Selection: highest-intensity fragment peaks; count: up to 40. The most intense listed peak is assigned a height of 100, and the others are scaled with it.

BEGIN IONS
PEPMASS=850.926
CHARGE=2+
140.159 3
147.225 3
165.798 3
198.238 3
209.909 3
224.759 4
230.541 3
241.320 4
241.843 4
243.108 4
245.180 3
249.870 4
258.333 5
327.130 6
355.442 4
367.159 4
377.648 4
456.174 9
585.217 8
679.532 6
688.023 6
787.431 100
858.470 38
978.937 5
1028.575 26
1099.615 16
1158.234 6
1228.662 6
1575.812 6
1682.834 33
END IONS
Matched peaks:
- y7, 787.431
- y8, 858.470
- y10, 1028.575
- y11, 1099.615
- b4-17, 456.174
- b5-17, 585.217
- b3-17, 327.130
- y12, 1228.662
- b2, 243.108
Suggested sequence: QNTEEAGLAPLQNSTK
Conf.: 90%
Could also be: none found
PTMs: none
Elemental formula: C70H117N21O28
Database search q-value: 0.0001
Protein match: Cell division cycle protein 16 homolog (Cdc16, Q8R349)
Protein positions: 573-588

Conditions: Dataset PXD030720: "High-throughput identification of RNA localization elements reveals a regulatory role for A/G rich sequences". The specimen is from Mus musculus. Cleavage enzyme: trypsin. Mass spectrometer used: Q Exactive HF. These are deconvoluted peaks, so an ion of higher charge, the precursor included, can appear at its 1+ m/z.